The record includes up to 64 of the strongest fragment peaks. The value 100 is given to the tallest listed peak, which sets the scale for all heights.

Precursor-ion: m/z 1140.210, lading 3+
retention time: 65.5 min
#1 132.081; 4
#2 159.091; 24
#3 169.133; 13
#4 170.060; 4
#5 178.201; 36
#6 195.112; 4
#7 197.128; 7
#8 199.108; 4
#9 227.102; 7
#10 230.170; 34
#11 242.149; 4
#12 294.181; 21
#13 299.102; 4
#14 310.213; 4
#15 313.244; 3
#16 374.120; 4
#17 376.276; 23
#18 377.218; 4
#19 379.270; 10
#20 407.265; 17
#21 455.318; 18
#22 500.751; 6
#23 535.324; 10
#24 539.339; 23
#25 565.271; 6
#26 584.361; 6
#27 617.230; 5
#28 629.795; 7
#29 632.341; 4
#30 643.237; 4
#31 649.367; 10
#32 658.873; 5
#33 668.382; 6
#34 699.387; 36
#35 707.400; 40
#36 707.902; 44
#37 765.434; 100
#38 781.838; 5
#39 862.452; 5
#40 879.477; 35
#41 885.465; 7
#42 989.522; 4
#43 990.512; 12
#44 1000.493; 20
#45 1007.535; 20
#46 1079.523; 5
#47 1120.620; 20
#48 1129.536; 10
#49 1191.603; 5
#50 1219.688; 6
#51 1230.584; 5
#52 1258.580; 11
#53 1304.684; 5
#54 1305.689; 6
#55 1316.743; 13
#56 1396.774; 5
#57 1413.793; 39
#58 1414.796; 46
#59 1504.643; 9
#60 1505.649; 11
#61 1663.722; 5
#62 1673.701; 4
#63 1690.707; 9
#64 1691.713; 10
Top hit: K[+229.1629]PEDWDEEMDGEWEPPVIQNPEYK[+229.1629] [0.98]
Mods: a TMT 6/10/11-plex tag on K1 and a TMT 6/10/11-plex tag on K24
Formula: C148[13C]8H226N32[15N]2O50S
Theoretical neutral mass: 3417.6117 Da
Share of listed intensity explained: 88%
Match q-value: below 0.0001
From protein: Calreticulin (Calr, P14211)
Location: 249-272
Neutral mass: 3417.608 Da
Peak labels:
y4	765.434
y10 M+1	1414.796
y10++ M+1	707.902
y10++	707.400
y10	1413.793
b4	699.387
y5	879.477
tag ion	230.170
W immonium	159.091
y2	539.339
y1	376.276
internal PPV	294.181
y6	1007.535
b6	1000.493
y7	1120.620
b2	455.318
internal PPVI	407.265
y9	1316.743
internal PV-CO	169.133
y6-NH3	990.512
b10 M+1	1505.649
b8	1258.580
b7	1129.536
b12 M+1	1691.713
internal PPVIQN	649.367
internal PPVIQ	535.324
b10	1504.643
b12	1690.707
internal PV	197.128
b8++	629.795
internal PE	227.102
b5	885.465
b3	584.361
b7++	565.271
b6++	500.751
y8	1219.688
y3	668.382
y9++	658.873
a8	1230.584
y10-NH3	1396.774
y5-NH3	862.452
internal PP	195.112
internal PVI	310.213
internal PE-CO	199.108
internal PEDWD	643.237
y6-H2O	989.522
internal IQ	242.149
internal DEE	374.120

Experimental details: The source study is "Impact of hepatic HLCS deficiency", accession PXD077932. Sampled organism(s): Mus musculus. Digestion was done with trypsin. For these measurements the instrument was Orbitrap Fusion Lumos and fragmentation was done by HCD.